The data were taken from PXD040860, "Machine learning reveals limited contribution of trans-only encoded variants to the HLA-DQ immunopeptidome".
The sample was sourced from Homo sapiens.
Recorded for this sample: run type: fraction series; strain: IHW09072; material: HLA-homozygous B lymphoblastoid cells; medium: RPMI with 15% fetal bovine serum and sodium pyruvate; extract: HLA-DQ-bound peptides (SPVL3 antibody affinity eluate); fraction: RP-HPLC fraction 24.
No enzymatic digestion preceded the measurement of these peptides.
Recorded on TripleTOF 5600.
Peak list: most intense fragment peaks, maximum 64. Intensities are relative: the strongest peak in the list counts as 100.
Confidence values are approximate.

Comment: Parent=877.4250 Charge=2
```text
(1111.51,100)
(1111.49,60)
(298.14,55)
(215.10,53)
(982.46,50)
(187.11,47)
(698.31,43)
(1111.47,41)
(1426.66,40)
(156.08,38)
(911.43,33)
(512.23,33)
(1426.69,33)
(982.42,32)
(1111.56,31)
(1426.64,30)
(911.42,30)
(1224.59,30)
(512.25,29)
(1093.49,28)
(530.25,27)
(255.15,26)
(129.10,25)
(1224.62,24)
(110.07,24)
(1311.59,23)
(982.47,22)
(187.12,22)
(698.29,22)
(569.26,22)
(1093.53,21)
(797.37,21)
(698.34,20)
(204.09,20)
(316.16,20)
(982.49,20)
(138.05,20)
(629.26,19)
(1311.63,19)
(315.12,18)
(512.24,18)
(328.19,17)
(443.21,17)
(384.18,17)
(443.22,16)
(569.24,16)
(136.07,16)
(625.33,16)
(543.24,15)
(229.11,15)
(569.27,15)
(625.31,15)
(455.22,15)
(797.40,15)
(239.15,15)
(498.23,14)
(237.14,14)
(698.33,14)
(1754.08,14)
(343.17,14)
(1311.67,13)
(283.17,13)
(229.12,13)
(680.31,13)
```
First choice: DVIDSIEANVENAEVH
Confidence: 99%
Lower-ranked matches: -
Mods: none; Calculated mass: 1752.8166 Da; Explained intensity: 41%; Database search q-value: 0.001; Taxon: Homo sapiens; Stretches of unproven order: D1-V2
Peak labels:
1111.49  y10
215.10  b2
982.46  y9
187.11  a2
698.31  y6
156.08  y1
512.23  b5-H2O
1426.64  y13
911.42  y8
1224.59  y11
1093.49  y10-H2O
530.25  b5
255.15  y2
797.37  y7
1311.63  y12
328.19  b3
443.21  b4
384.18  y3
625.33  b6-H2O
569.27  y5
455.22  y4
237.14  y2-H2O
343.17  int(NVE)
680.31  y6-H2O